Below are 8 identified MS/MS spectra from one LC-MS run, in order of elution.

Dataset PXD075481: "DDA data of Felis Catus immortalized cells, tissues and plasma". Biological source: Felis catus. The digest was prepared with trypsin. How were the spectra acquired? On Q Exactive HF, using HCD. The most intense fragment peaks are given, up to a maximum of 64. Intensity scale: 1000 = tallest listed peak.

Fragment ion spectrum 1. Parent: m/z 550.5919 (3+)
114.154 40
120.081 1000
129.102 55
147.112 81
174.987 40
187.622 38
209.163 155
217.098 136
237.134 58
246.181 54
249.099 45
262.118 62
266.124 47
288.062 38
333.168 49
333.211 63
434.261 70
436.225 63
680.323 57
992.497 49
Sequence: FNVHQQSEMDTSVK
Chance of being right: 0.90
Could also be: -
Formula: C69H108N20O25S; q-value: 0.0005
Interpreted peaks: 120.08 = F immonium; 147.11 = y1; 434.26 = y4; 333.21 = y3; 262.12 = b2; 237.13 = int(VH); 680.32 = y6; 129.10 = y1-H2O; 246.18 = y2; 266.12 = int(HQ)

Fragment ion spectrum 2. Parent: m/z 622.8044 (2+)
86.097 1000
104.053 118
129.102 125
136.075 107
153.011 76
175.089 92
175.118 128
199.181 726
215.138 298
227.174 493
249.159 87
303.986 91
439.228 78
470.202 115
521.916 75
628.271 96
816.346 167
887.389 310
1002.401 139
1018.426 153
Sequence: LLMASTSAC[+57.0215]YK
Chance of being right: 0.99
Could also be: -
Formula: C53H89N13O17S2; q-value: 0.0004
Interpreted peaks: 86.10 = L/I immonium; 199.18 = a2; 227.17 = b2; 887.39 = y8; 816.35 = y7; 1018.43 = y9; 129.10 = y1-H2O; 104.05 = M immonium; 470.20 = y3; 136.08 = Y immonium; 628.27 = y5

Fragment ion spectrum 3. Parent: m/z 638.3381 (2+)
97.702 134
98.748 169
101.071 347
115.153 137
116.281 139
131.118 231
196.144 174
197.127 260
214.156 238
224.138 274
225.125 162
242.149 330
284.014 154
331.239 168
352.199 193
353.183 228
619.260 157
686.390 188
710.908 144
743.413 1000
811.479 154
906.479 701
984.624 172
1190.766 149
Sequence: QLQYGGAVGAVGR
Chance of being right: 0.90
Could also be: -
Formula: C55H90N18O17; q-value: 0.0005
Interpreted peaks: 743.41 = y9; 906.48 = y10; 101.07 = a1; 242.15 = b2; 224.14 = b2-H2O; 214.16 = a2; 353.18 = b3-NH3; 352.20 = b3-H2O; 686.39 = y8; 225.13 = b2-NH3

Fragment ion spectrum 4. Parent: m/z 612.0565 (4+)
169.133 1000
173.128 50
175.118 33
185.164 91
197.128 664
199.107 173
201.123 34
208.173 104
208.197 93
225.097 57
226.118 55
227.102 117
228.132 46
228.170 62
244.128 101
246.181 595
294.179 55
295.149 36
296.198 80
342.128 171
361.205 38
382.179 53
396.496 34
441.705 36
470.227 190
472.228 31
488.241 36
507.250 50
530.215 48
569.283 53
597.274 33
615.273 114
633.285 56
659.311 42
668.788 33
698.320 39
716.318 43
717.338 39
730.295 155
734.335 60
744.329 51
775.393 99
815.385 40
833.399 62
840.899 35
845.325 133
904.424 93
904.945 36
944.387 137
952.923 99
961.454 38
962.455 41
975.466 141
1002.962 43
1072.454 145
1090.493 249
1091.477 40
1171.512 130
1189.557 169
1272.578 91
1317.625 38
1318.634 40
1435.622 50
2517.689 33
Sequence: VPVPEDKYTVQVDAEEREDVK
Chance of being right: 0.99
Could also be: -
Formula: C106H169N27O39; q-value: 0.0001
Interpreted peaks: 169.13 = a2; 197.13 = b2; 246.18 = y2; 1090.49 = y9; 199.11 = int(PE-CO); 342.13 = int(PED); 1189.56 = y10; 975.47 = y8; 227.10 = int(PE); 244.13 = int(DK); 775.39 = y6; 904.42 = y7; 296.20 = b3; 228.17 = y2-H2O; 734.34 = int(PEDKYT); 633.29 = int(PEDKY); 294.18 = int(PVP); 173.13 = int(TV-CO); 530.22 = int(ERED); 228.13 = int(VQ); 659.31 = y11²⁺; 962.46 = y16²⁺; 1318.63 = y11 13C; 717.34 = y18³⁺; 1317.63 = y11; 361.21 = y3; 488.24 = y8²⁺; 904.95 = y15²⁺; 840.90 = y14²⁺; 201.12 = int(TV); 472.23 = y4-H2O

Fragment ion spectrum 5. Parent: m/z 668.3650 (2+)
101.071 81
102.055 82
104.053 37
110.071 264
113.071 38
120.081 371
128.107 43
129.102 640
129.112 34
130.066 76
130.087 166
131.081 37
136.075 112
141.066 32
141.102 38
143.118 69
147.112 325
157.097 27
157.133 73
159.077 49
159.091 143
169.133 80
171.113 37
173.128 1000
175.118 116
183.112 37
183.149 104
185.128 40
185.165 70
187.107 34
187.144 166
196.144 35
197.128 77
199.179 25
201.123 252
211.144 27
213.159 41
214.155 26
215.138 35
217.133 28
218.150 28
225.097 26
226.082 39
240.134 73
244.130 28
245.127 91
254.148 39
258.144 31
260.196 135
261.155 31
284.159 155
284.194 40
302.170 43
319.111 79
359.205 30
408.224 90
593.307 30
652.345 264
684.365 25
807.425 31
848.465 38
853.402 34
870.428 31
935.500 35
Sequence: SITVSPVPFFNK
Chance of being right: 0.99
Could also be: -
Formula: C64H98N14O17; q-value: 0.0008
Interpreted peaks: 173.13 = a2; 129.10 = y1-H2O; 120.08 = F immonium; 147.11 = y1; 652.35 = y5; 201.12 = b2; 130.09 = y1-NH3; 187.14 = int(IT-CO); 284.16 = b3-H2O; 245.13 = int(PF); 408.22 = y3; 169.13 = int(PV-CO); 197.13 = int(PV); 302.17 = b3; 848.47 = y7; 183.11 = b2-H2O; 935.50 = y8; 215.14 = int(IT); 187.11 = int(VS); 261.16 = y2; 217.13 = int(PF-CO); 244.13 = y2-NH3

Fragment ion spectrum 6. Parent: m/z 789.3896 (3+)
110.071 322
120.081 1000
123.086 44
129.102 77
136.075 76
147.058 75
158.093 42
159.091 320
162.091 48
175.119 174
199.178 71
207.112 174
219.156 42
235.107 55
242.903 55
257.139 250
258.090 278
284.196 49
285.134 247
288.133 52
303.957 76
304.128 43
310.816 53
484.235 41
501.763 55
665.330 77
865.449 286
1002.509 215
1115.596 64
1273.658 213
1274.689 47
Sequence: FSSETWQNLGTLHSLAQAGYR
Chance of being right: 0.90
Could also be: -
Formula: C105H156N30O33; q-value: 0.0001
Interpreted peaks: 120.08 = F immonium; 110.07 = H immonium; 159.09 = W immonium; 865.45 = y8; 1002.51 = y9; 1273.66 = y12; 207.11 = a2; 175.12 = y1; 665.33 = y6; 136.08 = Y immonium; 1115.60 = y10; 501.76 = y9²⁺; 235.11 = b2; 288.13 = int(TW); 304.13 = b3-H2O; 158.09 = y1-NH3

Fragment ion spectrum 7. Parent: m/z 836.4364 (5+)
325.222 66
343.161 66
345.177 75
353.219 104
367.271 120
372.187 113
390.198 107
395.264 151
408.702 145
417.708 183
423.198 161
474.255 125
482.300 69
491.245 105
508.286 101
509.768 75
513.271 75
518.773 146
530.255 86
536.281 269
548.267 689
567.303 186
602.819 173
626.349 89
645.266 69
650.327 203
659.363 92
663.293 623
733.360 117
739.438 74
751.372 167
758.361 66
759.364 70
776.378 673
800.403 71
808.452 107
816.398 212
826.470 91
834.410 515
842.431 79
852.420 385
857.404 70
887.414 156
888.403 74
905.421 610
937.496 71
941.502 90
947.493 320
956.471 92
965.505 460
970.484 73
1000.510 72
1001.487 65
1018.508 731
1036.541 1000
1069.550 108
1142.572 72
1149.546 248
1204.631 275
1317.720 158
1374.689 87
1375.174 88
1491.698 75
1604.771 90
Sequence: AVDHINTTIAPALISSGLSVVEQEKLDNLMLELDGTENK
Chance of being right: 0.99
Could also be: -
Formula: C180H301N47O64S; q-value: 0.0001
Interpreted peaks: 1036.54 = b10; 1018.51 = y9; 548.27 = y5; 776.38 = y7; 663.29 = y6; 905.42 = y8; 834.41 = b8-H2O; 965.51 = b9; 852.42 = b8; 947.49 = b9-H2O; 1204.63 = b12; 536.28 = b5; 1149.55 = y10; 650.33 = b6; 567.30 = b11²⁺; 417.71 = b8-H2O²⁺; 602.82 = b12²⁺; 751.37 = b7; 423.20 = b4; 1317.72 = b13; 887.41 = y8-H2O; 395.26 = int(PALI); 518.77 = b10²⁺; 474.26 = b9-H2O²⁺; 733.36 = b7-H2O; 372.19 = y3-H2O; 390.20 = y3; 491.25 = y4; 353.22 = int(IAPA); 508.29 = a5; 659.36 = b13²⁺; 1604.77 = y14; 1374.69 = y25²⁺; 530.26 = y5-H2O; 509.77 = b10-H2O²⁺; 345.18 = int(ISSG); 1491.70 = y13; 482.30 = int(PALIS); 758.36 = y7-H2O; 343.16 = int(LDN); 1001.49 = y9-NH3

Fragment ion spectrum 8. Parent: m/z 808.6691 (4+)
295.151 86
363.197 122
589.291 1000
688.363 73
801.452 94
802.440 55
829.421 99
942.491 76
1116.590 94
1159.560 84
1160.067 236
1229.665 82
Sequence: IPDRPYSLFEGMAGAIHFLSDILVPETSR
Chance of being right: 0.90
Could also be: -
Formula: C147H227N37O43S; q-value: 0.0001
Interpreted peaks: 589.29 = y5; 363.20 = y3; 829.42 = b7; 1116.59 = y10; 801.45 = y7; 295.15 = y5²⁺; 1159.56 = b21²⁺; 1229.67 = y11; 942.49 = b8; 688.36 = y6